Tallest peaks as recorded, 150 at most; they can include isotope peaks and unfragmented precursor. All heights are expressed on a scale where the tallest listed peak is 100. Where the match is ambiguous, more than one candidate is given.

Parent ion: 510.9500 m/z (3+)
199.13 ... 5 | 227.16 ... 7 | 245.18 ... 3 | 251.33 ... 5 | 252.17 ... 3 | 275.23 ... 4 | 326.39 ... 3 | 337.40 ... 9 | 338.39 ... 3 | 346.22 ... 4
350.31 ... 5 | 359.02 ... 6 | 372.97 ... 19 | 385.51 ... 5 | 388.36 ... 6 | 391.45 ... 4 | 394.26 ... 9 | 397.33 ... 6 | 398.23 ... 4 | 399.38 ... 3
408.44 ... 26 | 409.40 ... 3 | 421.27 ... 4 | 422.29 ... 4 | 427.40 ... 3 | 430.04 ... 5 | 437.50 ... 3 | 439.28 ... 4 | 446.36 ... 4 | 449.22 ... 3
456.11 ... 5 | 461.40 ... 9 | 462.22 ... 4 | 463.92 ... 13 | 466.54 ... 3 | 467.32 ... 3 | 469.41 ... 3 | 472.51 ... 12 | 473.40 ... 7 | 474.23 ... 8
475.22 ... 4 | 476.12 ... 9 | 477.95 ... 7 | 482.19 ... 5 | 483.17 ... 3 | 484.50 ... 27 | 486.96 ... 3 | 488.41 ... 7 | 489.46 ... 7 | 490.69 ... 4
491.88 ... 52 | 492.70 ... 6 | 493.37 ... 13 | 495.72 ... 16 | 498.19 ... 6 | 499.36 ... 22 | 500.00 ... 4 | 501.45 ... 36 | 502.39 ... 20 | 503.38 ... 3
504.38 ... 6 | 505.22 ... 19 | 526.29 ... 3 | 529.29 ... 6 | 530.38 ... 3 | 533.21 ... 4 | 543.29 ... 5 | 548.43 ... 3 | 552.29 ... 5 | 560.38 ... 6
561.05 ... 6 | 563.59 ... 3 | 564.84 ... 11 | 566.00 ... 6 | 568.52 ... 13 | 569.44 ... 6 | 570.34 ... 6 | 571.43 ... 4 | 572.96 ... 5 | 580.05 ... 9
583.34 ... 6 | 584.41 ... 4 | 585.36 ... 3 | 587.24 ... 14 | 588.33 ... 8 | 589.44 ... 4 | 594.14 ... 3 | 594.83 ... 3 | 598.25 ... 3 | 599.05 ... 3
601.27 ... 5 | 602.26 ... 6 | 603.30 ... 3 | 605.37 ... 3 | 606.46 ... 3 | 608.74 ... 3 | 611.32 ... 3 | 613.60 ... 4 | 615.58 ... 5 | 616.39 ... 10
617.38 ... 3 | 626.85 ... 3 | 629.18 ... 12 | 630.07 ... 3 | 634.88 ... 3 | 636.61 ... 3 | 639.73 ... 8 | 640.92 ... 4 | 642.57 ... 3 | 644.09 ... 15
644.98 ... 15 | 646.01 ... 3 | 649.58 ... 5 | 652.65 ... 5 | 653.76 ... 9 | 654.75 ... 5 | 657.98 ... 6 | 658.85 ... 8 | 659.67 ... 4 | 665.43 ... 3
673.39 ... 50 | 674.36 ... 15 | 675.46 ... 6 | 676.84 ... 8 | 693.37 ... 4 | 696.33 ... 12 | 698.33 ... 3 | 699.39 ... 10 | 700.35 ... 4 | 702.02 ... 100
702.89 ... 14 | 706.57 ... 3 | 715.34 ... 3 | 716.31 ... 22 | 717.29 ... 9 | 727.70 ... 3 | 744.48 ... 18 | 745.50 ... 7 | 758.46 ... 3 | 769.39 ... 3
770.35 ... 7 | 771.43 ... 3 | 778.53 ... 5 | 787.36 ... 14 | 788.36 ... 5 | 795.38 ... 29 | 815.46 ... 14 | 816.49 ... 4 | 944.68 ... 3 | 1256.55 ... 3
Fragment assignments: 275.23 y2+ +KK, 388.36 y3+ +L, 501.45 y4+ +I, 616.39 y5+ +D, 673.39 y6+ +G, 337.40 y6++, 744.48 y7+ +A, 372.97 y7++, 815.46 y8+ +A, 408.44 y8++, 580.05 y11++ +TIE, 702.02 y13++ +DE, 474.23 b4+, 587.24 b5+ +I, 716.31 b6+ +E, 787.36 b7+ +A, 394.26 b7++, 1256.55 b12+, 629.18 b12++, 463.92 y9-H2O++, 698.33 b6-H2O+, 505.22 prec-H2O+++, 617.38 y5+ iso1, 674.36 y6+ iso1, 717.29 b6+ iso1, 745.50 y7+ iso1, 788.36 b7+ iso1, 816.49 y8+ iso1
Candidate: KDETIEAAGDILKK
Confidence: high, 99%
Next best: none
Monoisotopic mass: 1529.8301 Da
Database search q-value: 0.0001
Neutral mass: 1529.828 Da

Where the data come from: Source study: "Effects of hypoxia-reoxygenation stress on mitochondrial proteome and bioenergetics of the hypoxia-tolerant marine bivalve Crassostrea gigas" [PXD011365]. Source organism: Magallana gigas. Sample conditions: material: gill mitochondria; extract: phosphoprotein-enriched mitochondrial proteins. The peptides come from proteins digested with trypsin. Dissociation method: CID. Fragment tolerance: 0.5 m/z.